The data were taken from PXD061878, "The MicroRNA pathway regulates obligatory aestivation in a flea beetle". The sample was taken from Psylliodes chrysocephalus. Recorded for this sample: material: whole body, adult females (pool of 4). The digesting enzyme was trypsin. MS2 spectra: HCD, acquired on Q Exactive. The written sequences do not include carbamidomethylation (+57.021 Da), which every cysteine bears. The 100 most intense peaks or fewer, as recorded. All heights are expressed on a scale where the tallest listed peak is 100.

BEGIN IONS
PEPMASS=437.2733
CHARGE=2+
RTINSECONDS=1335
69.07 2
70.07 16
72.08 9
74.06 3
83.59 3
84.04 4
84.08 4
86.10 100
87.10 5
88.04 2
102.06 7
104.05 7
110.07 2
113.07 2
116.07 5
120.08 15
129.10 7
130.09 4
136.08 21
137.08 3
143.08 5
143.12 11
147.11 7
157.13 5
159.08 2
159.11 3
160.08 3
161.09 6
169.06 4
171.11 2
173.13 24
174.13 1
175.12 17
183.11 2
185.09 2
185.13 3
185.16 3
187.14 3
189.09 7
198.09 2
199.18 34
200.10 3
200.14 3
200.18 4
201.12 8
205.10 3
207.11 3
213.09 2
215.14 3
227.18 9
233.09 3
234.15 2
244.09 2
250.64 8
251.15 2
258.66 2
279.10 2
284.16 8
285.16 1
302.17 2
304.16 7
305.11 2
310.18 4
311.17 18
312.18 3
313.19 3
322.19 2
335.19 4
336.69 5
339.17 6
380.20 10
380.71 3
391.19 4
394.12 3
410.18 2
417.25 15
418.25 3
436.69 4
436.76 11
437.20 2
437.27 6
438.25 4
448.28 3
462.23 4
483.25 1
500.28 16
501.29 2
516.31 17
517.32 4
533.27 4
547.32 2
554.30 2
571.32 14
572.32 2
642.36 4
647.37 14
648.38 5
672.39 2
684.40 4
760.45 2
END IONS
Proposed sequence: IIAQLTSK (prob. 99%)
Chemical formula: C39H72N10O12
Bond coverage: 6 of 7
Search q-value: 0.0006
From protein: Uncharacterized protein (PSYICH_LOCUS676, A0A9P0CB89)
Protein positions: 336-343
Observed mass: 872.532 Da
Order not shown by the fragments: A3-Q4
Annotated peaks:
74.06  T immonium
84.04  Q-NH3 immonium
84.08  K-NH3 immonium
86.10  L/I immonium
87.10  L/I immonium iso1
129.10  y1-H2O
130.09  y1-NH3
147.11  y1
199.18  a2
200.18  a2 iso1
227.18  b2
234.15  y2
284.16  internal LTS-H2O
285.16  internal LTS-H2O iso1
302.17  internal LTS
313.19  internal IAQ
335.19  y3
437.27  parent++
448.28  y4
647.37  y6
648.38  y6 iso1
760.45  y7